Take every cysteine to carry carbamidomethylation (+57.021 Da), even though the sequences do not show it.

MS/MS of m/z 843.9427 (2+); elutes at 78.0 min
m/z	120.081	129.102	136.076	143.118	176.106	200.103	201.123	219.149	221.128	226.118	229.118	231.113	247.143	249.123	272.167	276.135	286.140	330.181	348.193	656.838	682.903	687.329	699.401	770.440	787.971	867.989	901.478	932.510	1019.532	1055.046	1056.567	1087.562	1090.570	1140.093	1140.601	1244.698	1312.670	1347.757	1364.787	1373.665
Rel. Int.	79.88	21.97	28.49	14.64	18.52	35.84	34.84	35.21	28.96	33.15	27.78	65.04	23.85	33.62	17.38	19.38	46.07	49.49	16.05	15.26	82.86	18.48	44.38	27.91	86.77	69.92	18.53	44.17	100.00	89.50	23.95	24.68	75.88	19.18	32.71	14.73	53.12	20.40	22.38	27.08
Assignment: VFQPQWMAPEVLNK
Estimated confidence: 0.90
Runners-up: -
Modifications: none | Precursor error: +6.5 ppm | Share of listed intensity explained: 22% | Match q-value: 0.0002 | Order not shown by the fragments: V1-F2, P4-Q5, P9-K14
Peak identities:
y(6)	699.401
y(7)	770.440
y(8)	901.478
y(9)	1087.562
y(11)	1312.670
y(11)(2+)	656.838
b(2)	247.143
y(1)-H2O	129.102
a(2)	219.149
immonium F	120.081

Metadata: Protease: trypsin. Which instrument and fragmentation? Q Exactive HF-X and HCD.